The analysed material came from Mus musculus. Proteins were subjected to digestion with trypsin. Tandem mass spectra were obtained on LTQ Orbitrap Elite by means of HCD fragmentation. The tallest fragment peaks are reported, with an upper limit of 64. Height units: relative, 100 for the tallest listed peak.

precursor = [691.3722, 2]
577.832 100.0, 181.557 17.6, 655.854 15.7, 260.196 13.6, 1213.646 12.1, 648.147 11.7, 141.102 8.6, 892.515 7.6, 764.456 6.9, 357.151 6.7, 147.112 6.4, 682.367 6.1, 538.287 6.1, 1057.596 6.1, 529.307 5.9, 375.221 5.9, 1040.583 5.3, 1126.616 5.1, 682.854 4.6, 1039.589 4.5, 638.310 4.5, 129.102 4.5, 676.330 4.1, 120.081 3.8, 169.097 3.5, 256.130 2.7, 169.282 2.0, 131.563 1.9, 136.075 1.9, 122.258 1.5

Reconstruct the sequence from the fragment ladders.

Given a precursor m/z of 691.3722 and a charge of 2+, the neutral mass equals 1380.730 Da.

y ladder from the C-terminus, baseline water + proton = 19.018:
y1 147.112: +128.094 = K
y2 260.196: +113.084 = L/I
y3 375.221: +115.025 = D
y4 538.287: +163.066 = Y
y6 764.456: +226.169 = maybe L/I + L/I
y7 892.515: +128.059 = Q
y8 1039.589: +147.074 = F
y9 1126.616: +87.027 = S
y10 1213.646: +87.030 = S
Between the last y ion and the whole peptide (MH+): 168.09 = a gap that could be A + P

The b-ion series, read from the N-terminus, with a start of 1.007 (one proton):
b2 169.097: +168.090 = a gap that could be A + P
b3 256.130: +87.033 = S

From these steps alone: <168.090>SSFQ<226.169>YDLK. L is written for L/I.

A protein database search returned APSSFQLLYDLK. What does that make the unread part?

The gap of 168.090 is AP, calculated 168.090.
The gap of 226.169 is LL, calculated 226.168.
Whole peptide: calculated 1380.729 Da, measured 1380.730.

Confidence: confident
Fragment assignments:
120.081: imm(F)
129.102: y1-H2O
136.075: imm(Y)
141.102: a2
147.112: y1
169.097: b2
256.130: b3
260.196: y2
375.221: y3
538.287: y4
655.854: y11++
682.367: parent-H2O++
682.854: parent-NH3++
764.456: y6
892.515: y7
1039.589: y8
1126.616: y9
1213.646: y10